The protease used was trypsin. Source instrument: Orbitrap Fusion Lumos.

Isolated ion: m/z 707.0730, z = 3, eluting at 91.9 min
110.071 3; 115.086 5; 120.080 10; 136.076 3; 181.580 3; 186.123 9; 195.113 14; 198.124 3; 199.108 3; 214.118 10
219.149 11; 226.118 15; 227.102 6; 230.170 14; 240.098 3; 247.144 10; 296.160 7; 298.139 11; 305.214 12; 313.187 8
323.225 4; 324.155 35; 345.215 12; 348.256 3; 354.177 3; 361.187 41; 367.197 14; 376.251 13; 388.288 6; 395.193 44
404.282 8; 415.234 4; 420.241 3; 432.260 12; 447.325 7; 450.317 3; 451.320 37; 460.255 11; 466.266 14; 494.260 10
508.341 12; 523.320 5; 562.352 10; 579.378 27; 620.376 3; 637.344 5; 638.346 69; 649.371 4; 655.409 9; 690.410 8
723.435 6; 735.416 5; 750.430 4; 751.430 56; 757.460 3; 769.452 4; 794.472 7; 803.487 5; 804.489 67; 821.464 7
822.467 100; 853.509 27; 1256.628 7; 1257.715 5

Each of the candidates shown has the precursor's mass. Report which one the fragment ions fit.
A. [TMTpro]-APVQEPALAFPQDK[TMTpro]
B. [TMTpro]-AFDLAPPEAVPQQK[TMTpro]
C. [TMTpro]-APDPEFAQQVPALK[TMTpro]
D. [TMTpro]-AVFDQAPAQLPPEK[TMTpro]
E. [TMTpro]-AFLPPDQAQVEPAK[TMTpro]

B. Matching b and y ions: 2 for A, 9 for B, 2 for C, 2 for D and 3 for E.

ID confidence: 0.99
Assignments: 451.320 is y1, 579.378 is y2, 804.489 is y4, 649.371 is y9^2, 376.251 is b1, 523.320 is b2, 638.346 is b3, 751.430 is b4, 822.467 is b5, 562.352 is y2-NH3, 690.410 is y3-NH3, 348.256 is a1, 723.435 is a4, 794.472 is a5, 195.113 is internal PP, 198.124 is internal PQ-CO, 199.108 is internal PE-CO, 226.118 is internal PQ, 227.102 is internal PE, 298.139 is internal PEA, 324.155 is internal PPE, 354.177 is internal PQQ, 395.193 is internal APPE, 494.260 is internal PPEAV, 120.080 is Imm-F, 305.214 is tag ion